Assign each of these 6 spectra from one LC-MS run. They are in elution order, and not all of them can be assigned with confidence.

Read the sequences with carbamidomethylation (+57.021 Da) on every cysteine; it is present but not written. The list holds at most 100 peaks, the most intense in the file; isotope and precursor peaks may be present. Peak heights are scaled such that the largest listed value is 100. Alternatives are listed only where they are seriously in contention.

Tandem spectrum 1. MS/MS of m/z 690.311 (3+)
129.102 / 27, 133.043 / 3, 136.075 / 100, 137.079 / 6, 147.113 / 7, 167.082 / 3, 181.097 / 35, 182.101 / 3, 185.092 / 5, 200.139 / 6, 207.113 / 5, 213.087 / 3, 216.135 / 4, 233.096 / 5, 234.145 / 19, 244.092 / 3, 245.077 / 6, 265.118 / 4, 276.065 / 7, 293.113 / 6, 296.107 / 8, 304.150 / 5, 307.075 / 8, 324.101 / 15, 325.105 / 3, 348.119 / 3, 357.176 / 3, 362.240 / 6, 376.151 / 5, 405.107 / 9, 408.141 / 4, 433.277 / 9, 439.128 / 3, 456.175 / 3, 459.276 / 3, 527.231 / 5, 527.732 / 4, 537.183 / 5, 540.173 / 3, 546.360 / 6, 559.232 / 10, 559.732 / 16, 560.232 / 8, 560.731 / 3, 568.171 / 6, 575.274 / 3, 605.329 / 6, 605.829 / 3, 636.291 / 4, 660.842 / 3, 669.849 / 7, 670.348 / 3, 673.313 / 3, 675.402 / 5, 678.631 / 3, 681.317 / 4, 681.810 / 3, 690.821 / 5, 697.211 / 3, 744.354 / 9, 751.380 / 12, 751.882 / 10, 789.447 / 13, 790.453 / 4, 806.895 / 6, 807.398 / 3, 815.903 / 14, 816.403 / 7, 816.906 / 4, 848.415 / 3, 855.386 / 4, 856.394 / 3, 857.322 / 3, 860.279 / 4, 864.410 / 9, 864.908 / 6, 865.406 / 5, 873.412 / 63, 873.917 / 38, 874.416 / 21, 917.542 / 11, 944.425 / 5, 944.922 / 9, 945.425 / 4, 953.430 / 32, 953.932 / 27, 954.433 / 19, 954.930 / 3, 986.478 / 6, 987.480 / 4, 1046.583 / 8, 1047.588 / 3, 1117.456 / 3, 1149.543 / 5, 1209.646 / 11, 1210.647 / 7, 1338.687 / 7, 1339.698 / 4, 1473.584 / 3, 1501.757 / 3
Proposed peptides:
1. YCDEYEYEKNEIAKSK	confident, 99%
Elemental formula: C90H133N21O33S | Observed mass: 2067.911 Da
Interpreted peaks:
* 147.113 = y(1)
* 234.145 = y(2)
* 362.240 = y(3)
* 433.277 = y(4)
* 546.360 = y(5)
* 675.402 = y(6)
* 789.447 = y(7)
* 917.542 = y(8)
* 459.276 = y(8)^2
* 1046.583 = y(9)
* 1209.646 = y(10)
* 605.329 = y(10)^2
* 1338.687 = y(11)
* 669.849 = y(11)^2
* 1501.757 = y(12)
* 751.380 = y(12)^2
* 815.903 = y(13)^2
* 873.412 = y(14)^2
* 953.430 = y(15)^2
* 324.101 = b(2)
* 439.128 = b(3)
* 568.171 = b(4)
* 860.279 = b(6)
* 129.102 = y(1)-H2O
* 216.135 = y(2)-H2O
* 660.842 = y(11)-H2O^2
* 806.895 = y(13)-H2O^2
* 864.410 = y(14)-H2O^2
* 944.425 = y(15)-H2O^2
* 944.922 = y(15)-NH3^2
* 296.107 = a(2)
* 540.173 = a(4)
* 200.139 = int. AK
* 244.092 = int. NE
* 245.077 = int. DE
* 265.118 = int. EY-CO
* 276.065 = int. CD
* 293.113 = int. EY
* 357.176 = int. NEI
* 405.107 = int. CDE
* 408.141 = int. DEY
* 456.175 = int. YEY
* 537.183 = int. DEYE
* 133.043 = Imm-C(cam)
* 136.075 = Imm-Y
* 137.079 = Imm-Y iso1
* 325.105 = b(2) iso1
* 605.829 = y(10)^2 iso1
* 670.348 = y(11)^2 iso1
* 751.882 = y(12)^2 iso1
* 790.453 = y(7) iso1
* 807.398 = y(13)-H2O^2 iso1
* 816.403 = y(13)^2 iso1
* 816.906 = y(13)^2 iso2
* 864.908 = y(14)-H2O^2 iso1
* 865.406 = y(14)-H2O^2 iso2
* 873.917 = y(14)^2 iso1
* 874.416 = y(14)^2 iso2
* 945.425 = y(15)-NH3^2 iso1
* 953.932 = y(15)^2 iso1
* 954.433 = y(15)^2 iso2
* 954.930 = y(15)^2 iso3
* 1047.588 = y(9) iso1
* 1210.647 = y(10) iso1
* 1339.698 = y(11) iso1

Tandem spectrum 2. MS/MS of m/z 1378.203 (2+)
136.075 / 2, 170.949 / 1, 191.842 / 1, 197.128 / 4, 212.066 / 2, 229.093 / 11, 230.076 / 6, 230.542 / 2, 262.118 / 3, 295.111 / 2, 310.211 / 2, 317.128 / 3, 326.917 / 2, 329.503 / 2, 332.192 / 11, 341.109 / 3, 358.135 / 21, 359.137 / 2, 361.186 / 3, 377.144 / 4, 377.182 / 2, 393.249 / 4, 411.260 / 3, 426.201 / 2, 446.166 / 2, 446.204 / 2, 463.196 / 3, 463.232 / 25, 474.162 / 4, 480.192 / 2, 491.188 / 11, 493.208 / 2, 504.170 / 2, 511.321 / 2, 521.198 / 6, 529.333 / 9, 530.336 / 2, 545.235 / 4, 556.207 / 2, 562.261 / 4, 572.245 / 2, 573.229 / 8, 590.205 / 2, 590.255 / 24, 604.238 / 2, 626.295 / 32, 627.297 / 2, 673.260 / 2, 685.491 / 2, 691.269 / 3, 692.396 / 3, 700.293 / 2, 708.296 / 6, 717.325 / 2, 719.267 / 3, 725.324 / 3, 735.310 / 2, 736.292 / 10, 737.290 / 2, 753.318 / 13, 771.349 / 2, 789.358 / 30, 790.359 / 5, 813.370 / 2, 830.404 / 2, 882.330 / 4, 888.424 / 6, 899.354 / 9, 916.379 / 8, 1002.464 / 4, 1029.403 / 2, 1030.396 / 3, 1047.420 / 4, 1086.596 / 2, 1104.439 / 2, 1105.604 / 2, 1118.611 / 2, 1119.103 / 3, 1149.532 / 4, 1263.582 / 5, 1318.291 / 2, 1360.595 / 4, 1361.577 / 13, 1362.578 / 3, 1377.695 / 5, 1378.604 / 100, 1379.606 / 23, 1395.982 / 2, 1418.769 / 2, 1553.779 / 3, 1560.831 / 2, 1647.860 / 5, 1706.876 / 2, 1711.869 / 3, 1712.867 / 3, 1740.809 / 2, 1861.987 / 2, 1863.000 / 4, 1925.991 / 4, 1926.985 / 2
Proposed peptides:
1. NNEYPVITISAANAQM[Oxidation]KTTYPATIK	fairly confident, 90%
Elemental formula: C121H195N31O40S | Observed mass: 2754.391 Da
Interpreted peaks:
* 529.333 = y(5)
* 692.396 = y(6)
* 1711.869 = y(16)
* 1925.991 = y(18)
* 229.093 = b(2)
* 358.135 = b(3)
* 521.198 = b(4)
* 717.325 = b(6)
* 830.404 = b(7)
* 511.321 = y(5)-H2O
* 1418.769 = y(13)-CH4SO
* 1560.831 = y(15)-CH4SO
* 1647.860 = y(16)-CH4SO
* 1861.987 = y(18)-CH4SO
* 212.066 = b(2)-NH3
* 341.109 = b(3)-NH3
* 504.170 = b(4)-NH3
* 700.293 = b(6)-NH3
* 813.370 = b(7)-NH3
* 136.075 = Imm-Y
* 359.137 = b(3) iso1
* 530.336 = y(5) iso1
* 1712.867 = y(16) iso1
* 1863.000 = y(18)-CH4SO iso1
* 1926.985 = y(18) iso1

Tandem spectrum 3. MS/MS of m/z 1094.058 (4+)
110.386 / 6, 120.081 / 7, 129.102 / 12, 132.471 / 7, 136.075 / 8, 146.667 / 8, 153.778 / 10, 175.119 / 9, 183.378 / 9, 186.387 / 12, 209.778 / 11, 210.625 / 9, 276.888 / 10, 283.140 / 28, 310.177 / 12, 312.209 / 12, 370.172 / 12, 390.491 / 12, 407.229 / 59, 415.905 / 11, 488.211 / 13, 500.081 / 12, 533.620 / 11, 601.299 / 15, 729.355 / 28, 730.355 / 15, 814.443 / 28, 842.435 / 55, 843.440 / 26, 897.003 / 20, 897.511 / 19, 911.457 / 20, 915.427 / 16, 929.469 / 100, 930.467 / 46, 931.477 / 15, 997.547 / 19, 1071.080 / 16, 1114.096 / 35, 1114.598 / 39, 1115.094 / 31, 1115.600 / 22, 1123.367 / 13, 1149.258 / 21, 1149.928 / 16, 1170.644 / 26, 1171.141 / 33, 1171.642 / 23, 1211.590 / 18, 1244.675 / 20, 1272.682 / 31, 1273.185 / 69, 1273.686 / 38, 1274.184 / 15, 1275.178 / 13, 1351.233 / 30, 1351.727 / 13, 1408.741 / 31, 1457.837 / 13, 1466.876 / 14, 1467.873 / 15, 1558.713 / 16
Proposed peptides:
1. TRDDIQLSPGQSMEDGVGFISFEAPNDTRPHIITIKPYK	tentative, 60%
2. TRDDIQLSPGQSMQDGVGFISFEAPNDTRPHIITIKPYK at M+1	doubtful, 30%
More than one peptide fits the precursor and some of the fragments.
Observed mass: 4372.203 Da
Interpreted peaks for the first candidate:
* 310.177 = y(2)
* 407.229 = y(3)
* 1466.876 = y(12)
* 897.003 = y(15)^2
* 1114.096 = y(19)^2
* 1170.644 = y(20)^2
* 1272.682 = y(22)^2
* 488.211 = b(4)
* 601.299 = b(5)
* 729.355 = b(6)
* 842.435 = b(7)
* 929.469 = b(8)
* 1211.590 = b(11)
* 1558.713 = b(14)
* 915.427 = b(17)^2
* 129.102 = y(1)-H2O
* 911.457 = b(8)-H2O
* 814.443 = a(7)
* 283.140 = int. PGQ
* 370.172 = int. SPGQ
* 120.081 = Imm-F
* 136.075 = Imm-Y
* 730.355 = b(6) iso1
* 843.440 = b(7) iso1
* 897.511 = y(15)^2 iso1
* 930.467 = b(8) iso1
* 931.477 = b(8) iso2
* 1114.598 = y(19)^2 iso1
* 1115.094 = y(19)^2 iso2
* 1115.600 = y(19)^2 iso3
* 1171.141 = y(20)^2 iso1
* 1171.642 = y(20)^2 iso2
* 1273.185 = y(22)^2 iso1
* 1273.686 = y(22)^2 iso2
* 1274.184 = y(22)^2 iso3
* 1467.873 = y(12) iso1

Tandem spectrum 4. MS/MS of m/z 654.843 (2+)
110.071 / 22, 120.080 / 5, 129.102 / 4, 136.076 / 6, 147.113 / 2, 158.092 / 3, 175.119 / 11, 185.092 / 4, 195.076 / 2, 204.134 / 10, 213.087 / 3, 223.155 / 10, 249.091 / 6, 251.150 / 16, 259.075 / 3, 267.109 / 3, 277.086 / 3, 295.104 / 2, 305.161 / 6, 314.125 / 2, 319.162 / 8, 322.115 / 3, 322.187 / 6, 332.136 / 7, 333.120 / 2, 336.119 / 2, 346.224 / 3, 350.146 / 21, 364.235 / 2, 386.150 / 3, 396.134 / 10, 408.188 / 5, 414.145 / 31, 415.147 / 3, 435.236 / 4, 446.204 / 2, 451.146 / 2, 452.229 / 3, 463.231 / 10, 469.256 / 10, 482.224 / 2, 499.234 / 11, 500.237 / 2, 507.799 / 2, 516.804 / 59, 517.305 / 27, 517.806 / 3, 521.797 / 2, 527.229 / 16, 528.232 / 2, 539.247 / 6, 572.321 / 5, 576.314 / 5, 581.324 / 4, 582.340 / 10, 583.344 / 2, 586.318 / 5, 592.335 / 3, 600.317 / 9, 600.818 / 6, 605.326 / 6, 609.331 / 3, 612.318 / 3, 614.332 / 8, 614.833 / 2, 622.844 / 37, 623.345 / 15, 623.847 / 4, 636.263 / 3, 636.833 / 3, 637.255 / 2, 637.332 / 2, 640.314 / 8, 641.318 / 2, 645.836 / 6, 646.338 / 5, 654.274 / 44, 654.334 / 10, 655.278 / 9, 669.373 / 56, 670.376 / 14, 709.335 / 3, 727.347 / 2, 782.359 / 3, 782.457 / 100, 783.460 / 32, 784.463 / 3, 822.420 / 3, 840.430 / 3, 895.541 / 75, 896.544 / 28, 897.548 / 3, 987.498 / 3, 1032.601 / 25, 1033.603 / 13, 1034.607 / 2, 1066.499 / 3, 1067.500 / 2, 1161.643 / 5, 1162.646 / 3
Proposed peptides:
1. M[Oxidation]EHLLSLFFR	confident, 99%
Elemental formula: C61H93N15O15S | Protein: Na(+)-translocating NADH-quinone reductase subunit E (nqrE, A0A1P8JNJ4) | Position in protein: 1-10 | Observed mass: 1307.671 Da
Interpreted peaks:
* 175.119 = y(1)
* 322.187 = y(2)
* 469.256 = y(3)
* 582.340 = y(4)
* 669.373 = y(5)
* 782.457 = y(6)
* 895.541 = y(7)
* 1032.601 = y(8)
* 516.804 = y(8)^2
* 1161.643 = y(9)
* 581.324 = y(9)^2
* 277.086 = b(2)
* 414.145 = b(3)
* 527.229 = b(4)
* 640.314 = b(5)
* 727.347 = b(6)
* 840.430 = b(7)
* 987.498 = b(8)
* 158.092 = y(1)-NH3
* 305.161 = y(2)-NH3
* 452.229 = y(3)-NH3
* 507.799 = y(8)-H2O^2
* 572.321 = y(9)-H2O^2
* 213.087 = b(2)-CH4SO
* 259.075 = b(2)-H2O
* 350.146 = b(3)-CH4SO
* 396.134 = b(3)-H2O
* 463.231 = b(4)-CH4SO
* 576.314 = b(5)-CH4SO
* 709.335 = b(6)-H2O
* 822.420 = b(7)-H2O
* 249.091 = a(2)
* 386.150 = a(3)
* 499.234 = a(4)
* 612.318 = a(5)
* 622.844 = parent-CH4SO^2
* 645.836 = parent-H2O^2
* 223.155 = int. HL-CO
* 251.150 = int. HL
* 267.109 = int. EH
* 364.235 = int. HLL
* 110.071 = Imm-H
* 120.080 = Imm-F
* 415.147 = b(3) iso1
* 500.237 = a(4) iso1
* 517.305 = y(8)^2 iso1
* 517.806 = y(8)^2 iso2
* 528.232 = b(4) iso1
* 583.344 = y(4) iso1
* 623.345 = parent-CH4SO^2 iso1
* 623.847 = parent-CH4SO^2 iso2
* 641.318 = b(5) iso1
* 646.338 = parent-H2O^2 iso1
* 670.376 = y(5) iso1
* 783.460 = y(6) iso1
* 784.463 = y(6) iso2
* 896.544 = y(7) iso1
* 897.548 = y(7) iso2
* 1033.603 = y(8) iso1
* 1034.607 = y(8) iso2
* 1162.646 = y(9) iso1

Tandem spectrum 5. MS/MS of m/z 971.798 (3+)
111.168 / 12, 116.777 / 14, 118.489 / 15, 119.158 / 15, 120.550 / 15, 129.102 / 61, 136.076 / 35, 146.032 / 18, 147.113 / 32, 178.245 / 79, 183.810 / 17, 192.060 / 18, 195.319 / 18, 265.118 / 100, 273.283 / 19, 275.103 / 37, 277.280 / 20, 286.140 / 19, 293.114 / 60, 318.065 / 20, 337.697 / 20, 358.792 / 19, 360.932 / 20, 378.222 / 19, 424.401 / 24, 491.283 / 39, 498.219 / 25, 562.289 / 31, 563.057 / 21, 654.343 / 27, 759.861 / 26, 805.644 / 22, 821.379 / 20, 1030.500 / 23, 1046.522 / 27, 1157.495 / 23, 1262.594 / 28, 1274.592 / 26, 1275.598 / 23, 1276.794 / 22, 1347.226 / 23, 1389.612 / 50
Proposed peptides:
1. EYVADYLKDWIKDNDYDLYSSGLK	fairly confident, 90%
Elemental formula: C134H193N29O44 | Observed mass: 2912.372 Da
Interpreted peaks:
* 147.113 = y(1)
* 491.283 = y(5)
* 654.343 = y(6)
* 1274.592 = y(11)
* 1389.612 = y(12)
* 1030.500 = y(17)^2
* 293.114 = b(2)
* 129.102 = y(1)-H2O
* 275.103 = b(2)-H2O
* 265.118 = a(2)
* 286.140 = int. VAD
* 136.076 = Imm-Y
* 1275.598 = y(11) iso1

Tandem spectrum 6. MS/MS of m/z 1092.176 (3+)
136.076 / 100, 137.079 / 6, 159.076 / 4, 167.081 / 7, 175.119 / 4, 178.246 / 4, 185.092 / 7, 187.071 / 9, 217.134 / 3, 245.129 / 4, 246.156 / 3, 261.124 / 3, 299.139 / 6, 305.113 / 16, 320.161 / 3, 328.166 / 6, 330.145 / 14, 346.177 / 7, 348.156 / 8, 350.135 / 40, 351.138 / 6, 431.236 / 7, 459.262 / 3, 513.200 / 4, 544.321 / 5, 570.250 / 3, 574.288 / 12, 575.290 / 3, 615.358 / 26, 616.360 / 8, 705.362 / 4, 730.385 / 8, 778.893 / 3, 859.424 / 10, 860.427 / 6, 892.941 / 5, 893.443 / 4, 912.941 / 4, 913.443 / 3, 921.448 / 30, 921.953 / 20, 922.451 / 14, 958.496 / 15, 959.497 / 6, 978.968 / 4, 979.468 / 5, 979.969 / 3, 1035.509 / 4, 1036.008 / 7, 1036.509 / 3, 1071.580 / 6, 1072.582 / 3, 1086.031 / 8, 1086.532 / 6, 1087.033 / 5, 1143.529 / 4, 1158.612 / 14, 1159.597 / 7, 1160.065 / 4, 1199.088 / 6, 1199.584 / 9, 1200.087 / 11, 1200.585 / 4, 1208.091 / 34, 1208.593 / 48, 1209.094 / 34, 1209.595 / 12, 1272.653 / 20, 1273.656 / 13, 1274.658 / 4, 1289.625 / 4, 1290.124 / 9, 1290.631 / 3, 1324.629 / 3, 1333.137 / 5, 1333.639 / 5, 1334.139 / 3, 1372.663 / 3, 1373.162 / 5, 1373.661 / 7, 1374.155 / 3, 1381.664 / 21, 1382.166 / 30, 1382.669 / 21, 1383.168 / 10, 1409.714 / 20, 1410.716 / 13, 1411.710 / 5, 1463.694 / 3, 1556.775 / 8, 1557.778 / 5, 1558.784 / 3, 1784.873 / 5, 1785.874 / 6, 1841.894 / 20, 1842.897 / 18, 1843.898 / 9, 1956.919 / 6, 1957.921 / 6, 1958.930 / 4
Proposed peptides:
1. DAYYPSYPFTLDGPMFHNSIVEDALANAR	confident, 99%
Elemental formula: C149H212N36O46S | Observed mass: 3273.506 Da
Interpreted peaks:
* 175.119 = y(1)
* 246.156 = y(2)
* 431.236 = y(4)
* 544.321 = y(5)
* 615.358 = y(6)
* 730.385 = y(7)
* 859.424 = y(8)
* 958.496 = y(9)
* 1071.580 = y(10)
* 1158.612 = y(11)
* 1272.653 = y(12)
* 1409.714 = y(13)
* 705.362 = y(13)^2
* 1556.775 = y(14)
* 778.893 = y(14)^2
* 1784.873 = y(16)
* 892.941 = y(16)^2
* 1841.894 = y(17)
* 921.448 = y(17)^2
* 1956.919 = y(18)
* 978.968 = y(18)^2
* 1035.509 = y(19)^2
* 1086.031 = y(20)^2
* 1208.091 = y(22)^2
* 1289.625 = y(23)^2
* 1333.137 = y(24)^2
* 1381.664 = y(25)^2
* 187.071 = b(2)
* 350.135 = b(3)
* 513.200 = b(4)
* 912.941 = y(17)-NH3^2
* 1199.088 = y(22)-H2O^2
* 1324.629 = y(24)-NH3^2
* 1372.663 = y(25)-H2O^2
* 1373.162 = y(25)-NH3^2
* 159.076 = a(2)
* 167.081 = int. PS-H2O
* 185.092 = int. PS
* 217.134 = int. PF-CO
* 245.129 = int. PF
* 261.124 = int. YP
* 328.166 = int. PFT-H2O
* 330.145 = int. YPS-H2O
* 346.177 = int. PFT
* 348.156 = int. YPS
* 459.262 = int. PFTL
* 574.288 = int. PFTLD
* 136.076 = Imm-Y
* 137.079 = Imm-Y iso1
* 351.138 = b(3) iso1
* 575.290 = int. PFTLD iso1
* 616.360 = y(6) iso1
* 860.427 = y(8) iso1
* 893.443 = y(16)^2 iso1
* 913.443 = y(17)-NH3^2 iso1
* 921.953 = y(17)^2 iso1
* 922.451 = y(17)^2 iso2
* 959.497 = y(9) iso1
* 979.468 = y(18)^2 iso1
* 979.969 = y(18)^2 iso2
* 1036.008 = y(19)^2 iso1
* 1036.509 = y(19)^2 iso2
* 1072.582 = y(10) iso1
* 1086.532 = y(20)^2 iso1
* 1087.033 = y(20)^2 iso2
* 1199.584 = y(22)-H2O^2 iso1
* 1200.087 = y(22)-H2O^2 iso2
* 1200.585 = y(22)-H2O^2 iso3
* 1208.593 = y(22)^2 iso1
* 1209.094 = y(22)^2 iso2
* 1209.595 = y(22)^2 iso3
* 1273.656 = y(12) iso1
* 1274.658 = y(12) iso2
* 1290.124 = y(23)^2 iso1
* 1290.631 = y(23)^2 iso2
* 1333.639 = y(24)^2 iso1
* 1334.139 = y(24)^2 iso2
* 1373.661 = y(25)-NH3^2 iso1
* 1374.155 = y(25)-NH3^2 iso2
* 1382.166 = y(25)^2 iso1
* 1382.669 = y(25)^2 iso2
* 1383.168 = y(25)^2 iso3
* 1410.716 = y(13) iso1
* 1411.710 = y(13) iso2
* 1557.778 = y(14) iso1
* 1558.784 = y(14) iso2
* 1785.874 = y(16) iso1
* 1842.897 = y(17) iso1
* 1843.898 = y(17) iso2
* 1957.921 = y(18) iso1
* 1958.930 = y(18) iso2

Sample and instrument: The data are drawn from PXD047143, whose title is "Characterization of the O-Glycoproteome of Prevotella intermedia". The sample was obtained from Prevotella intermedia ATCC 25611 = DSM 20706. Recorded for this sample: strain: ATCC 25611. The protease here was trypsin. Source instrument: Orbitrap Fusion Lumos.